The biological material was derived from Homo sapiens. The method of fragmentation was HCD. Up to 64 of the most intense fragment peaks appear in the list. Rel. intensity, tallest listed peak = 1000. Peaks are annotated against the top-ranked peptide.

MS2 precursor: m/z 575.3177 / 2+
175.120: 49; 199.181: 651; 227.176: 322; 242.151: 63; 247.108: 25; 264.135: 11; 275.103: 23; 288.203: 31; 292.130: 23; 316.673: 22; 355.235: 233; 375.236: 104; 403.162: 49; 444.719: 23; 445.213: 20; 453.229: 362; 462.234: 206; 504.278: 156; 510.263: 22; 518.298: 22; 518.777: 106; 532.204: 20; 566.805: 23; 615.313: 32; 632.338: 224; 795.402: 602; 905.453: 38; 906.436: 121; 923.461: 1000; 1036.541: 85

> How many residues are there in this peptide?
Length: 9 residues.

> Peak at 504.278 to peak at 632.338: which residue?
Between the peaks lies a gap of 128.060, matching glutamine (Q), for which the residue mass is 128.059.

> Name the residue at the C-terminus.
Arginine, i.e. R.

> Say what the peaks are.
175.120 [y1+] | 199.181 [a2+] | 227.176 [b2+] | 242.151 [internal-IQ] | 264.135 [internal-QY-CO] | 288.203 [y2+] | 292.130 [internal-QY] | 316.673 [y5++] | 355.235 [b3+] | 375.236 [y3+] | 453.229 [y7-H2O++] | 462.234 [y7++] | 504.278 [y4+] | 510.263 [y8-NH3++] | 518.298 [b4+] | 518.777 [y8++] | 566.805 [parent-NH3++] | 615.313 [y5-NH3+] | 632.338 [y5+] | 795.402 [y6+] | 905.453 [y7-H2O+] | 906.436 [y7-NH3+] | 923.461 [y7+] | 1036.541 [y8+]

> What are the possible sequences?
- IIQYQESLR [0.99]

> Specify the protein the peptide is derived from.
Signal transducer and activator of transcription 5A (STAT5A, P42229), residues 173 to 181 (other genes whose proteins hold it: 1).

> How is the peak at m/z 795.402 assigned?
The ion at m/z 795.402 is y6+, corresponding to the last 6 residues (YQESLR), charge 1+.

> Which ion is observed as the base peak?
The signal at m/z 923.461 corresponds to y7+, namely the last 7 residues (QYQESLR), charge 1+.

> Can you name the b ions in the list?
b2, b3 and b4.